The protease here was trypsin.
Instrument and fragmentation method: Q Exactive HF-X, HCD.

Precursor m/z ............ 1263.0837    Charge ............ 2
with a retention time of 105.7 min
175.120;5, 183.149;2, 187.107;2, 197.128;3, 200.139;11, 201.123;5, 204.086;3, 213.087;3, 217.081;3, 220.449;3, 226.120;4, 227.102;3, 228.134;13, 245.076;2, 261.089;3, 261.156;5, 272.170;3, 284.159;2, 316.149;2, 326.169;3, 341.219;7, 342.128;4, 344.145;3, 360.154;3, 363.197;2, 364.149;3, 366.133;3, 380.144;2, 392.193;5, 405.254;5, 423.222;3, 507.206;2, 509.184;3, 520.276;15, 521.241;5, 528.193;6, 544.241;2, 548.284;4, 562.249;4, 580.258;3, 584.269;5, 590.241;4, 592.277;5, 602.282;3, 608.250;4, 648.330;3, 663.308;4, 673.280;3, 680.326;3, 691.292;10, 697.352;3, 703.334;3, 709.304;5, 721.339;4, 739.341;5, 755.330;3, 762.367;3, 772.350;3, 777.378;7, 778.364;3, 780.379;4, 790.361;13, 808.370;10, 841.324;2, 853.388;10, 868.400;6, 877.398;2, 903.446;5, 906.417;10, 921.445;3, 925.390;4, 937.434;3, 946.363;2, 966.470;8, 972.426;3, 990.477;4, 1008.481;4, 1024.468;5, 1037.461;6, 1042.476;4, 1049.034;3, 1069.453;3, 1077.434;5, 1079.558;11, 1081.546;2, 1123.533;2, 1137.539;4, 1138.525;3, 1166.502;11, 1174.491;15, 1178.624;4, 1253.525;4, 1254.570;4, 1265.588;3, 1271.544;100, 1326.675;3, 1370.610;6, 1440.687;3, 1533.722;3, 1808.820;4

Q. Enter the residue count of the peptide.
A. A total of 22 residues.

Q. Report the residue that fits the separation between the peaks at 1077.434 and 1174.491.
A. With a residue mass of 97.053, proline (P) matches the gap of 97.057.

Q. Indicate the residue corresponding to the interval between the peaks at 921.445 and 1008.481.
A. The step is 87.036; serine (S) has residue mass 87.032 and matches it.

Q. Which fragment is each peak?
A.
y_11 1271.54
int. PPPLD 520.28
y_10 1174.49
b_7-H2O 790.36
b_6-H2O 691.29
b_7 808.37
y_12 1370.61
y_9 1077.43
b_8-H2O 903.45
b_6 709.30
b_2 201.12
parent-NH3++ 1254.57
y_11-H2O 1253.53
b_10-H2O 1137.54
a_7 780.38
b_5-H2O 562.25
b_9-H2O 990.48
b_9 1008.48
b_8 921.45
int. DEV 344.15
int. TYDE 509.18
int. PPLD 423.22
y_2-H2O 217.08
b_5 580.26
int. PPPLDQ 648.33
y_3 366.13
int. PLD 326.17
int. PPLDQE 680.33
b_3-H2O 284.16
int. YDEV 507.21
int. TYD 380.14

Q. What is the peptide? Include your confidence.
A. SLTYDEVISFVPPPLDQEEMES, probability 0.99

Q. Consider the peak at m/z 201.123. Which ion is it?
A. m/z: 201.123 | Ion: b_2 | Description: the first 2 residues (SL), charge 1+

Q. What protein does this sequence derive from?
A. Mitogen-activated protein kinase 14 (MAPK14, Q16539), residues 339 to 360.

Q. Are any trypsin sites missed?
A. None.

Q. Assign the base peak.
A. m/z 1271.544 = y_11; the last 11 residues (PPPLDQEEMES), charge 1+.